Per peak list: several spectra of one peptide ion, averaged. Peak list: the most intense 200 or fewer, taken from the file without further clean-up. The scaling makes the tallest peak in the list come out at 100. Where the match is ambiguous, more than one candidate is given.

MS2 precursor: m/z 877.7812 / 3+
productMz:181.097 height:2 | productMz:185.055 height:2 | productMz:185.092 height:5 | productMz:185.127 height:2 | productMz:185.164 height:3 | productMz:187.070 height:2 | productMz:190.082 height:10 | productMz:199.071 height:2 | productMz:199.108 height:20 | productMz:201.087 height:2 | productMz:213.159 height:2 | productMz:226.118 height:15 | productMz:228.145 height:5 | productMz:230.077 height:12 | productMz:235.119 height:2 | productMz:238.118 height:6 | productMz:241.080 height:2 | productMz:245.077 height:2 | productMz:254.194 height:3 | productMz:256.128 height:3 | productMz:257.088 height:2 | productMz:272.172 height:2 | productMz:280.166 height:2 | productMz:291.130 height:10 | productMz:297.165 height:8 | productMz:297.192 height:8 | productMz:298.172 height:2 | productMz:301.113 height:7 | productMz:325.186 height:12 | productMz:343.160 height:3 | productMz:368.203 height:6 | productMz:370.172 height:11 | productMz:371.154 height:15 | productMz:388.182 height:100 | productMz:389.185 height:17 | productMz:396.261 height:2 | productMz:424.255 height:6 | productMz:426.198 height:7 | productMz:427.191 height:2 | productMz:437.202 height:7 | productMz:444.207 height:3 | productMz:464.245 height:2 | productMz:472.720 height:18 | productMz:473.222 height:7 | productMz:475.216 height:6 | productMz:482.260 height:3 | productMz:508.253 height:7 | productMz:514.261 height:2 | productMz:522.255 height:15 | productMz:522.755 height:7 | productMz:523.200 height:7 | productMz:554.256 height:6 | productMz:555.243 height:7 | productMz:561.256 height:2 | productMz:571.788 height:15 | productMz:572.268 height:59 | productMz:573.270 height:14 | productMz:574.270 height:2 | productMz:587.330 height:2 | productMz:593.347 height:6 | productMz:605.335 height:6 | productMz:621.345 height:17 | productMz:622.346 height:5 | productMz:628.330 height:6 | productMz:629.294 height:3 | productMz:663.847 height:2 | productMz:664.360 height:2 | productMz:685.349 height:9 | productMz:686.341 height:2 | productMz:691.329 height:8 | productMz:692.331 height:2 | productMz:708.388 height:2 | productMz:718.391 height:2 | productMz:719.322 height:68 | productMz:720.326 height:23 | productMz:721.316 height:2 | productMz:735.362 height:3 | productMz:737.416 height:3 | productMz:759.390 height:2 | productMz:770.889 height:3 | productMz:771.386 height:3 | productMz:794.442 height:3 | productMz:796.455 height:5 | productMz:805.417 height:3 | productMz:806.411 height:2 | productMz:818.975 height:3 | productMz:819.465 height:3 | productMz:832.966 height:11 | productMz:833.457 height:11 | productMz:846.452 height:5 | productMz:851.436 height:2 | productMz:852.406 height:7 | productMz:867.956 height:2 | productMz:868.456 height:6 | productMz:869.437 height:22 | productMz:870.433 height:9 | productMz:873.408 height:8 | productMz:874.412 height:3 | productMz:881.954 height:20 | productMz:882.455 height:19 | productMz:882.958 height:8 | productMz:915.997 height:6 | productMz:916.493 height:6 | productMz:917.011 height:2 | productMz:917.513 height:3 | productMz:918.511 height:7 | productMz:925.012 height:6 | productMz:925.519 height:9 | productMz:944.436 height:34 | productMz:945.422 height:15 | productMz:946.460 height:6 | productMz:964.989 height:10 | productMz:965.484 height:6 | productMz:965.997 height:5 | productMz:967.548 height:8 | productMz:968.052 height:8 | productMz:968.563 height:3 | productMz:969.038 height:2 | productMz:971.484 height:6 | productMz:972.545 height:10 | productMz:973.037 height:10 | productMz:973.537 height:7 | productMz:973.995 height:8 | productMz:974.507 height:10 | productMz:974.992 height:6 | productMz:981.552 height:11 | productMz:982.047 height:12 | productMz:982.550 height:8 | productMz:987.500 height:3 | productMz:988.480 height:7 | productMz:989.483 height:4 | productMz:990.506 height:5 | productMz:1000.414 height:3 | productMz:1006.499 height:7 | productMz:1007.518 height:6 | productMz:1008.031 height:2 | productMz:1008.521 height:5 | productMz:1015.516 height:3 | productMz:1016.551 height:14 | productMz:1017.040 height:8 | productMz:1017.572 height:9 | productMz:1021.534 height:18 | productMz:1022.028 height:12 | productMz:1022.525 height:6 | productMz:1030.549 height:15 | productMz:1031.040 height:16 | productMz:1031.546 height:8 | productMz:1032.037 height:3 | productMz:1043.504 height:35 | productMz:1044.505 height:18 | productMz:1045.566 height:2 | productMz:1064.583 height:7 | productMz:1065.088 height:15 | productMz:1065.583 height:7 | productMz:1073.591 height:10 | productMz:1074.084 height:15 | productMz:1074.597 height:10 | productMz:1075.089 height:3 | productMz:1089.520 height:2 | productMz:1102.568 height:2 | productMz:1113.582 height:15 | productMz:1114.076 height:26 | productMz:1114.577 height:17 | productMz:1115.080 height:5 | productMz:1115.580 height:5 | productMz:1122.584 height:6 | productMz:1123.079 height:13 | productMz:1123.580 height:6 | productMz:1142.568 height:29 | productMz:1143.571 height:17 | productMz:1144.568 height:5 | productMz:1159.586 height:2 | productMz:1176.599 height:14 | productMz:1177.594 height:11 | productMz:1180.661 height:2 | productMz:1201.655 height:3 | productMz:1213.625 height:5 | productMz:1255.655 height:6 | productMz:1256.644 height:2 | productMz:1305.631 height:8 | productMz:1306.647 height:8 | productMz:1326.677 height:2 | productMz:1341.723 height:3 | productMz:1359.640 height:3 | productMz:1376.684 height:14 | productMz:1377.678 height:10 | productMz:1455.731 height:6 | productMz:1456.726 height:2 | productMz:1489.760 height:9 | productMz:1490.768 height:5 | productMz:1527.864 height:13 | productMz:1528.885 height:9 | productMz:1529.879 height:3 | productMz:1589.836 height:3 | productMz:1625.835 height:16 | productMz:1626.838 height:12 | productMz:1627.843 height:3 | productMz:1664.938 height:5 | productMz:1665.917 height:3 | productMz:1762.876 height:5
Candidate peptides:
1. RAS[Phospho]AGPVPGAVVIAEGLHPSLPSPTGN (99%)
Chemical formula: C112H184N33O38P
Calculated mass: 2630.3218 Da
Protein match: TBC1 domain family member 10B (Tbc1d10b, Q8BHL3)
Organism: Mus musculus
Order not fixed by the main ion series: R1-A2, S3-G5, P6-V7, P8-G9, G16-L17, P19-S20, G26-N27
Peak identities: 190.082 [y_2], 291.130 [y_3], 388.182 [y_4], 475.216 [y_5], 572.268 [y_6], 685.349 [y_7], 869.437 [y_9], 1006.499 [y_10], 1176.599 [y_12], 1305.631 [y_13], 1376.684 [y_14], 1489.760 [y_15], 228.145 [b_2], 523.200 [b_5], 719.322 [b_7], 873.408 [b_9], 437.202 [b_9²⁺], 944.436 [b_10], 472.720 [b_10²⁺], 1043.504 [b_11], 522.255 [b_11²⁺], 1142.568 [b_12], 571.788 [b_12²⁺], 1255.655 [b_13], 628.330 [b_13²⁺], 1326.677 [b_14], 663.847 [b_14²⁺], 1455.731 [b_15], 1625.835 [b_17], 1762.876 [b_18], 881.954 [b_18²⁺], 973.995 [b_20²⁺], 1030.549 [b_21²⁺], 1122.584 [b_23²⁺], 370.172 [y_4-H2O], 371.154 [y_4-NH3], 554.256 [y_6-H2O], 555.243 [y_6-NH3], 851.436 [y_9-H2O], 852.406 [y_9-NH3], 988.480 [y_10-H2O], 1159.586 [y_12-NH3], 1359.640 [y_14-NH3], 297.165 [b_3-H3PO4], 368.203 [b_4-H3PO4], 621.345 [b_7-H3PO4], 718.391 [b_8-H3PO4], 846.452 [b_10-H3PO4], 1527.864 [b_17-H3PO4], 1664.938 [b_18-H3PO4], 832.966 [b_18-H3PO4²⁺], 925.012 [b_20-H3PO4²⁺], 964.989 [b_20-H2O²⁺], 981.552 [b_21-H3PO4²⁺], 1021.534 [b_21-H2O²⁺], 1073.591 [b_23-H3PO4²⁺], 1113.582 [b_23-H2O²⁺], 1114.076 [b_23-NH3²⁺], 691.329 [a_7], 1015.516 [a_11], 1114.577 [a_12], 181.097 [int PT-H2O], 185.092 [int PS], 185.127 [int IA], 185.164 [int VI-CO], 187.070 [int EG], 199.108 [int PT], 201.087 [int AE], 213.159 [int VI], 226.118 [int AGP], 235.119 [int HP], 238.118 [int PTG-H2O], 256.128 [int PTG], 280.166 [int PSL-H2O], 298.172 [int PSL], 325.186 [int AGPV], 343.160 [int SPTG], 424.255 [int PGAVV], 482.260 [int PSLPS], 389.185 [y_4 isotope], 473.222 [b_10²⁺ isotope], 522.755 [b_11²⁺ isotope], 573.270 [y_6 isotope], 574.270 [y_6 2nd isotope], 622.346 [b_7-H3PO4 isotope], 664.360 [b_14²⁺ isotope], 686.341 [y_7 isotope], 692.331 [a_7 isotope], 720.326 [b_7 isotope], 833.457 [b_18-H3PO4²⁺ isotope], 870.433 [y_9 isotope], 874.412 [b_9 isotope], 882.455 [b_18²⁺ isotope], 882.958 [b_18²⁺ 2nd isotope], 925.519 [b_20-H3PO4²⁺ isotope], 965.484 [b_20-H2O²⁺ isotope], 965.997 [b_20-H2O²⁺ 2nd isotope], 974.507 [b_20²⁺ isotope], 974.992 [b_20²⁺ 2nd isotope], 982.047 [b_21-H3PO4²⁺ isotope], 982.550 [b_21-H3PO4²⁺ 2nd isotope], 989.483 [y_10-H2O isotope], 1007.518 [y_10 isotope], 1008.521 [y_10 2nd isotope], 1022.028 [b_21-H2O²⁺ isotope], 1022.525 [b_21-H2O²⁺ 2nd isotope], 1031.040 [b_21²⁺ isotope], 1031.546 [b_21²⁺ 2nd isotope], 1032.037 [b_21²⁺ 3rd isotope], 1044.505 [b_11 isotope], 1074.084 [b_23-H3PO4²⁺ isotope], 1074.597 [b_23-H3PO4²⁺ 2nd isotope], 1075.089 [b_23-H3PO4²⁺ 3rd isotope], 1115.580 [a_12 isotope], 1123.079 [b_23²⁺ isotope], 1123.580 [b_23²⁺ 2nd isotope], 1143.571 [b_12 isotope], 1144.568 [b_12 2nd isotope], 1177.594 [y_12 isotope], 1256.644 [b_13 isotope], 1306.647 [y_13 isotope], 1377.678 [y_14 isotope], 1456.726 [b_15 isotope], 1490.768 [y_15 isotope], 1528.885 [b_17-H3PO4 isotope], 1529.879 [b_17-H3PO4 2nd isotope], 1626.838 [b_17 isotope], 1627.843 [b_17 2nd isotope], 1665.917 [b_18-H3PO4 isotope]

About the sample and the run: The biological source of the sample is Mus musculus. The technique used to fragment the peptides was HCD.